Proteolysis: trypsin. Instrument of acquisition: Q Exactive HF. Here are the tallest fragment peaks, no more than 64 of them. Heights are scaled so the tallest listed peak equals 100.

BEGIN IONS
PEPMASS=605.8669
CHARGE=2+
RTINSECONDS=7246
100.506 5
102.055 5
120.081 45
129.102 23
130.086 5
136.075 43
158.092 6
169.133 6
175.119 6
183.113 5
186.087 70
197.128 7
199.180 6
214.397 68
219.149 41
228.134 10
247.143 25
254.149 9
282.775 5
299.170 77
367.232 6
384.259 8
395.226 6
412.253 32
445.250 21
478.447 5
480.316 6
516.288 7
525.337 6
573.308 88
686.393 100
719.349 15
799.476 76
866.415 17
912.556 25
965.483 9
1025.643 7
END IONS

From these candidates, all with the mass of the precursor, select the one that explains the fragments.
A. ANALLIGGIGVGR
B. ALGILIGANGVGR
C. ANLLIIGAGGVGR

Option: C; peptide: ANLLIIGAGGVGR. Count the b and y ions that match: 3 for A, 2 for B and 12 for C.

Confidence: almost certain
Peaks accounted for: a2 (158.092) | y1 (175.119) | b2 (186.087) | internal-NL (228.134) | b3 (299.170) | a4 (384.259) | b4-NH3 (395.226) | b4 (412.253) | y5 (445.250) | y6 (516.288) | b5 (525.337) | y7 (573.308) | y8 (686.393) | y9 (799.476) | y10 (912.556) | y11 (1025.643)